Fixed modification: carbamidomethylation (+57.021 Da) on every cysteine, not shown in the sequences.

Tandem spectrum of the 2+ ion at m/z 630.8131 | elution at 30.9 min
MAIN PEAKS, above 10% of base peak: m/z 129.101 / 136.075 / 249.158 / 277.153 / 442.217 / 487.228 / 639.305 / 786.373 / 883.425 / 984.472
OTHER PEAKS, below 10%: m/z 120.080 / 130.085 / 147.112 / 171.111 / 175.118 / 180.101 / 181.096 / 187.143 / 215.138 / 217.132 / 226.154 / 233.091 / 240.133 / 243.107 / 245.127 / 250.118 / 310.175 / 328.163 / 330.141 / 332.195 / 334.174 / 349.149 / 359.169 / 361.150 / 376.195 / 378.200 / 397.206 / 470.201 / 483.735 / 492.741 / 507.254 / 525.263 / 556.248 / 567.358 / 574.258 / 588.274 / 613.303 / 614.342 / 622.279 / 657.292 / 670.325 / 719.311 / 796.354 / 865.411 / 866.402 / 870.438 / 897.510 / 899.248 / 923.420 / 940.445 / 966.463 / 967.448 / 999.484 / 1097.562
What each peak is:
- Imm-F, 120.080
- y1-18, 129.101
- y1-17, 130.085
- Imm-Y, 136.075
- y1, 147.112
- int LT-28, 187.143
- int LT, 215.138
- int PF-28, 217.132
- int NQ, 243.107
- int PF, 245.127
- a2, 249.158
- b2, 277.153
- y2, 310.175
- int NQS, 330.141
- int PFN, 359.169
- b3, 378.200
- y3, 397.206
- y7^2, 442.217
- y8-18^2, 483.735
- int PFNQ, 487.228
- y8^2, 492.741
- y4-18, 507.254
- y4, 525.263
- int PFNQS, 574.258
- y5-17, 622.279
- y5, 639.305
- y6, 786.373
- y7-18, 865.411
- y7-17, 866.402
- y7, 883.425
- y8-18, 966.463
- y8-17, 967.448
- y8, 984.472
- y9, 1097.562
Proposed sequence: YLTPFNQSYK
ID confidence: almost certain
Competing matches: nothing close
PTMs: none
Theoretical neutral mass: 1259.6186 Da
Precursor error: -5.5 ppm
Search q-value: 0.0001
From protein: beta-N-acetylhexosaminidase (Fjoh_2039, A5FIA4)
Position in protein: 631-640
Measured neutral mass: 1259.612 Da
Residues the ladder does not order: none

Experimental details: Taxon: Flavobacterium johnsoniae UW101. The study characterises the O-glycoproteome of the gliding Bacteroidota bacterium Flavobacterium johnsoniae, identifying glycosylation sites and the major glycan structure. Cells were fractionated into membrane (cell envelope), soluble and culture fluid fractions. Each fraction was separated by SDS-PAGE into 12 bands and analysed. Recorded for this sample: strain: UW101; material: soluble fraction; extract: SDS-PAGE gel bands, trypsin digest. Digestion: trypsin. Instrument | Orbitrap Fusion Lumos.